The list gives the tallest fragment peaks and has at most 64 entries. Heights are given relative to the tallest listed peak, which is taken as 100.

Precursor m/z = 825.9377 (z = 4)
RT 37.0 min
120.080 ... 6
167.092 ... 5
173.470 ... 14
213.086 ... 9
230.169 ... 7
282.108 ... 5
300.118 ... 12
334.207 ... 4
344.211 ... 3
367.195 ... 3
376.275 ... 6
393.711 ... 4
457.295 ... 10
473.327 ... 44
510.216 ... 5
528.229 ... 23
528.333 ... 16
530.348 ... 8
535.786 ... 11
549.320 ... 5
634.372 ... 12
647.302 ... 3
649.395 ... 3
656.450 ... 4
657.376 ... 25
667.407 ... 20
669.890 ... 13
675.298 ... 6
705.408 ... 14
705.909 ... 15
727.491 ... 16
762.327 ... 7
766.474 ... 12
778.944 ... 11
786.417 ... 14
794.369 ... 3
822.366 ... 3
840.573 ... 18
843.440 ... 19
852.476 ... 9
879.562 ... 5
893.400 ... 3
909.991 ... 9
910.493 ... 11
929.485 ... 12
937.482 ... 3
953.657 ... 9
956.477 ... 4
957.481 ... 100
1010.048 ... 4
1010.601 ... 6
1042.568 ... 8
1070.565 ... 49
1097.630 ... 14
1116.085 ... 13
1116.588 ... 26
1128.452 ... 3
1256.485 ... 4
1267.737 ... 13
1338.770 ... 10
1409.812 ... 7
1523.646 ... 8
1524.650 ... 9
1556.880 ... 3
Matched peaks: 376.275 [y1 +K[TMT6plex]], 473.327 [y2 +P], 667.407 [y3 +H[Carbamidomethyl]], 334.207 [y3^2], 766.474 [y4 +V], 879.562 [y5 +I], 1010.601 [y6 +M], 1097.630 [y7 +S], 549.320 [y7^2], 1267.737 [y9 +GL], 634.372 [y9^2], 1338.770 [y10 +A], 669.890 [y10^2], 1409.812 [y11 +A], 705.408 [y11^2], 1556.880 [y12 +F], 778.944 [y12^2], 852.476 [y13^2 +F], 909.991 [y14^2 +D], 1010.048 [y16^2 +SL], 1116.085 [y18^2 +PD], 344.211 [b1 +[TMT6plex]-N], 457.295 [b2 +I], 528.333 [b3 +A], 657.376 [b4 +E], 786.417 [b5 +E], 843.440 [b6 +G], 957.481 [b7 +N], 1070.565 [b8 +I], 649.395 [y3-H2O], 929.485 [a7], 1042.568 [a8], 213.086 [int(PD)], 282.108 [int(PDS-H2O)], 300.118 [int(PDS)], 528.229 [int(PDSLD)], 675.298 [int(PDSLDF)], 120.080 [immonium F], 230.169 [intact tag], 705.909 [y11^2+i], 910.493 [y14^2+i], 1116.588 [y18^2+i]
Sequences that fit:
1. [TMT6plex]-NIAEEGNIPDSLDFFAAGLSMIVH[Carbamidomethyl]PK[TMT6plex] 75%
2. anything else 25%
Measured neutral mass: 3299.722 Da

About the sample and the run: The sample was taken from Thermochaetoides thermophila. Recorded for this sample: strain: CGMCC 3.17990; material: mycelium; medium: CCM medium; time: 3 days growth; temperature: 30, 50 and 55 °C mixed in one TMT set; fraction: 12. The protein sample was treated with trypsin for digestion. The mass spectrometer used was Q Exactive Plus, with HCD as the fragmentation method.